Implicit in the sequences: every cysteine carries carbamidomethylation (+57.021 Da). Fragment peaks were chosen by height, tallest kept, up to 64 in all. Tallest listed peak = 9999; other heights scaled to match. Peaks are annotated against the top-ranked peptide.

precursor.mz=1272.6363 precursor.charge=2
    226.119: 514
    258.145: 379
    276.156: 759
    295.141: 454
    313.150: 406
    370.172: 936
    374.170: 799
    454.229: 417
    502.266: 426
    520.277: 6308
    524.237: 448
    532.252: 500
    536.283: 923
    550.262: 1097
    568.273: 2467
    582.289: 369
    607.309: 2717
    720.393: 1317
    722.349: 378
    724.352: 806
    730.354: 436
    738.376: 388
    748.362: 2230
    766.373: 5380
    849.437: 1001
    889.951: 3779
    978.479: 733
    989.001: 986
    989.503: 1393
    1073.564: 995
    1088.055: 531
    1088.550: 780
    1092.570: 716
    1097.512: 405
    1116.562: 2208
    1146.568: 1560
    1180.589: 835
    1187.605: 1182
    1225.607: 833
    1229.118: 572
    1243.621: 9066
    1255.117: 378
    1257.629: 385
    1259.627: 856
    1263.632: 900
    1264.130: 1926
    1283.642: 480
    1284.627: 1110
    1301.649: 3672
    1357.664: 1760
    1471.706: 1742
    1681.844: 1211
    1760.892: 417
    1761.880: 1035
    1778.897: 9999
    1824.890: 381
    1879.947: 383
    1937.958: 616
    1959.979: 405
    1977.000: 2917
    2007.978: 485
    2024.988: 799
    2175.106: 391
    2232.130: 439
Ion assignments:
* 276.156 = y2 +EK
* 520.277 = y4 +PF
* 607.309 = y5 +S
* 720.393 = y6 +L
* 849.437 = y7 +E
* 978.479 = y8 +E
* 1146.568 = y10 +PA
* 1243.621 = y11 +P
* 1357.664 = y12 +N
* 1471.706 = y13 +N
* 1681.844 = y15 +PI
* 1778.897 = y16 +P
* 889.951 = y16 2+
* 1879.947 = y17 +T
* 1977.000 = y18 +P
* 989.001 = y18 2+
* 2175.106 = y20 +PT
* 1088.055 = y20 2+
* 2232.130 = y21 +G
* 1116.562 = y21 2+
* 1180.589 = y22 2+ +Q
* 1229.118 = y23 2+ +P
* 313.150 = b3 +SPQ
* 370.172 = b4 +G
* 568.273 = b6 +PT
* 766.373 = b8 +PT
* 1073.564 = b11 +PPI
* 1187.605 = b12 +N
* 1301.649 = b13 +N
* 1824.890 = b18
* 1937.958 = b19 +L
* 2024.988 = b20 +S
* 258.145 = y2-H2O
* 502.266 = y4-H2O
* 1225.607 = y11-H2O
* 1760.892 = y16-H2O
* 1761.880 = y16-NH3
* 1959.979 = y18-NH3
* 295.141 = b3-H2O
* 550.262 = b6-H2O
* 748.362 = b8-H2O
* 1283.642 = b13-H2O
* 1284.627 = b13-NH3
* 2007.978 = b20-NH3
* 738.376 = a8
* 1263.632 = prec-H2O 2+
* 1264.130 = prec-NH3 2+
* 226.119 = int PQ
* 374.170 = int PFE
* 524.237 = int PPAEE
* 536.283 = int PPINN
* 989.503 = y18 2+ isotope
* 1088.550 = y20 2+ isotope
Rank 1: SPQGPTPTPPINNPPAEELSPFEK (99%)
Mass error: +1.4 ppm; Share of listed intensity explained: 94%; Backbone bonds with an ion: 18 of 23; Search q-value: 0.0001; Source protein: Sll1384 protein (sll1384, P74157); Taxon: Synechocystis sp.; Measured neutral mass: 2543.258 Da

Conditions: The analysed material came from Synechocystis sp. PCC 6803 substr. GT-I. The digest was prepared with trypsin. Setup: Q Exactive HF, HCD.